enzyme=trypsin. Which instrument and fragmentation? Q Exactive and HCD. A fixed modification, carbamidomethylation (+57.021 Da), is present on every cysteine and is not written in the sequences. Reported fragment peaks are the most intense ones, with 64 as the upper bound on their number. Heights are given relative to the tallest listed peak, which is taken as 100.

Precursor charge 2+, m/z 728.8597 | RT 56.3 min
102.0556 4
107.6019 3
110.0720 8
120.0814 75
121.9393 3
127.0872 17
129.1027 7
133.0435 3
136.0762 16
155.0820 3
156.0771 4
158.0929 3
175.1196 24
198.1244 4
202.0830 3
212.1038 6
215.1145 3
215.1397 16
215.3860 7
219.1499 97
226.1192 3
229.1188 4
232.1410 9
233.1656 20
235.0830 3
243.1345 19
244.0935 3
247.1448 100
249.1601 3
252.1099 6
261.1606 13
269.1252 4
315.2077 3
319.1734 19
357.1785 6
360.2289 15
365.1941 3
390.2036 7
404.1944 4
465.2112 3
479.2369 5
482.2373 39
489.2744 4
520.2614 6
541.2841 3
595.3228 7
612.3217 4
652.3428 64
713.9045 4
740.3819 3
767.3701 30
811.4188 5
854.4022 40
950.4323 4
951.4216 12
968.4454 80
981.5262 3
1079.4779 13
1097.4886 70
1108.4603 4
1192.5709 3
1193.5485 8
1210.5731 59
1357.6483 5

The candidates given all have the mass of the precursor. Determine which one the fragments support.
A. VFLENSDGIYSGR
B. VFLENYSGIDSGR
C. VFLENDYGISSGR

Best fit: A
Tally of matched b and y ions: 15 for A, 11 for B and 11 for C.

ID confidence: secure, 99%
Interpreted peaks:
m/z 102.0556: immonium E
m/z 120.0814: immonium F
m/z 136.0762: immonium Y
m/z 158.0929: y1-NH3
m/z 175.1196: y1
m/z 202.0830: NS internal
m/z 215.1145: y2-NH3
m/z 215.1397: LE-CO internal
m/z 219.1499: a2
m/z 232.1410: y2
m/z 233.1656: FL-CO internal
m/z 243.1345: LE internal
m/z 244.0935: EN internal
m/z 247.1448: b2
m/z 261.1606: FL internal
m/z 319.1734: y3
m/z 357.1785: LEN internal
m/z 360.2289: b3
m/z 390.2036: FLE internal
m/z 465.2112: y4-NH3
m/z 482.2373: y4
m/z 489.2744: b4
m/z 595.3228: y5
m/z 652.3428: y6
m/z 767.3701: y7
m/z 854.4022: y8
m/z 950.4323: y9-H2O
m/z 951.4216: y9-NH3
m/z 968.4454: y9
m/z 1079.4779: y10-H2O
m/z 1097.4886: y10
m/z 1192.5709: y11-H2O
m/z 1193.5485: y11-NH3
m/z 1210.5731: y11
m/z 1357.6483: y12